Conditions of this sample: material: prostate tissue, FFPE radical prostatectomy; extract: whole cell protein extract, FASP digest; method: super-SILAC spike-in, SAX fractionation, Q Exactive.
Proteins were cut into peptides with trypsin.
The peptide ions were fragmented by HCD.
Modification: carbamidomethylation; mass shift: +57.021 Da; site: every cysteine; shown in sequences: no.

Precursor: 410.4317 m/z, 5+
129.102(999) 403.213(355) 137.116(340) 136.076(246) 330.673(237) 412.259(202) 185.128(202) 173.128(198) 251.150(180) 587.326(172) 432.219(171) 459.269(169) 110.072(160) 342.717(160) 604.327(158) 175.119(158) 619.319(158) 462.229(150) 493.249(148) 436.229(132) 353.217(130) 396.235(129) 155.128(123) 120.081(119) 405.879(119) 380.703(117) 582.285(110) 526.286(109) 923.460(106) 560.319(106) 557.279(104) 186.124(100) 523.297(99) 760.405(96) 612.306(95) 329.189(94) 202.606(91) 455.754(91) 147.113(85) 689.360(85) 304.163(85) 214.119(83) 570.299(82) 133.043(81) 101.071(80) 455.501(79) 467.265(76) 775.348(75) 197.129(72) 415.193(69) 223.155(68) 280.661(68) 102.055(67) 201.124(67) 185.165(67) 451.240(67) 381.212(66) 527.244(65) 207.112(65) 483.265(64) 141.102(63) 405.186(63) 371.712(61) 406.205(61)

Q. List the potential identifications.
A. TKGNKVNVGVKYAEKQER - 99%

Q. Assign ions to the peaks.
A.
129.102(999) [?] 403.213(355) [y(10) 3+] 137.116(340) [?] 136.076(246) [imm(Y)] 330.673(237) [?] 412.259(202) [?] 185.128(202) [?] 173.128(198) [?] 251.150(180) [?] 587.326(172) [?] 432.219(171) [y(3)] 459.269(169) [?] 110.072(160) [?] 342.717(160) [?] 604.327(158) [y(10) 2+] 175.119(158) [y(1)] 619.319(158) [?] 462.229(150) [y(7) 2+] 493.249(148) [?] 436.229(132) [?] 353.217(130) [?] 396.235(129) [?] 155.128(123) [?] 120.081(119) [?] 405.879(119) [?] 380.703(117) [y(6) 2+] 582.285(110) [?] 526.286(109) [y(8) 2+] 923.460(106) [y(7)] 560.319(106) [y(4)] 557.279(104) [?] 186.124(100) [?] 523.297(99) [?] 760.405(96) [y(6)] 612.306(95) [?] 329.189(94) [?] 202.606(91) [?] 455.754(91) [?] 147.113(85) [?] 689.360(85) [y(5)] 304.163(85) [y(2)] 214.119(83) [?] 570.299(82) [?] 133.043(81) [?] 101.071(80) [imm(Q)] 455.501(79) [?] 467.265(76) [?] 775.348(75) [?] 197.129(72) [?] 415.193(69) [y(3)-NH3] 223.155(68) [?] 280.661(68) [y(4) 2+] 102.055(67) [imm(E)] 201.124(67) [?] 185.165(67) [?] 451.240(67) [?] 381.212(66) [?] 527.244(65) [?] 207.112(65) [?] 483.265(64) [?] 141.102(63) [?] 405.186(63) [?] 371.712(61) [b(7) 2+] 406.205(61) [?]

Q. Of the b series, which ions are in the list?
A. b7.

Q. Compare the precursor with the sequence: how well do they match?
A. Using the theoretical m/z of 410.4308, one obtains an error of +2.3 ppm.